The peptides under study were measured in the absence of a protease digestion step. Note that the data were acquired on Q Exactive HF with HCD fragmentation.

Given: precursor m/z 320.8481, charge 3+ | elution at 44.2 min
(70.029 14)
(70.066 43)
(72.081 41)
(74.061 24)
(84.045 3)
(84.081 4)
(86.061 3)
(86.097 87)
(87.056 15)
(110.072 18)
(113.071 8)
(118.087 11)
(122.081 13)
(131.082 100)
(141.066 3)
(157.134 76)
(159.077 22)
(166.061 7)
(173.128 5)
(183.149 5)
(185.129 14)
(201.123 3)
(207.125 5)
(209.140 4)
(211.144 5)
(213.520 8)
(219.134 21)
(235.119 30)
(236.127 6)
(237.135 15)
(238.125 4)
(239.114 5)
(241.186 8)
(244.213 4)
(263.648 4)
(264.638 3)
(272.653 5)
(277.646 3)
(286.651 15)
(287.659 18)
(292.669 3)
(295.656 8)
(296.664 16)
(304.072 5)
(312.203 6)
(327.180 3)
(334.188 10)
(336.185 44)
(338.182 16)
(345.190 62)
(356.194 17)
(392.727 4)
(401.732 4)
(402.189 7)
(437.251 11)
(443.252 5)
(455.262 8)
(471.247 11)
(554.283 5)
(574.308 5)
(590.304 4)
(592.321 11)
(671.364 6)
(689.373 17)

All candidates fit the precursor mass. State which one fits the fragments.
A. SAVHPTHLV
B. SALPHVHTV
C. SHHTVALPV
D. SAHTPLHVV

Answer: B
Matched b and y ions: 4 for A, 11 for B, 2 for C and 4 for D.

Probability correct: 99%
Peaks accounted for: 131.082 = a2; 86.097 = imm(L/I); 157.134 = int AL-CO; 345.190 = y6^2; 336.185 = y6-H2O^2; 70.066 = imm(P); 72.081 = imm(V); 235.119 = int PH; 74.061 = imm(T); 159.077 = b2; 219.134 = y2; 110.072 = imm(H); 287.659 = y5-H2O^2; 689.373 = y6; 356.194 = y3; 296.664 = y5^2; 338.182 = y3-H2O; 237.135 = int HV; 185.129 = int AL; 471.247 = int PHVH; 118.087 = y1; 592.321 = y5; 437.251 = y8^2; 334.188 = int PHV; 455.262 = y4; 671.364 = y6-H2O; 239.114 = int HT; 183.149 = int LP-CO; 207.125 = int PH-CO; 211.144 = int LP; 574.308 = y5-H2O; 392.727 = y7-H2O^2; 401.732 = y7^2; 209.140 = int HV-CO; 201.123 = y2-H2O; 141.066 = b2-H2O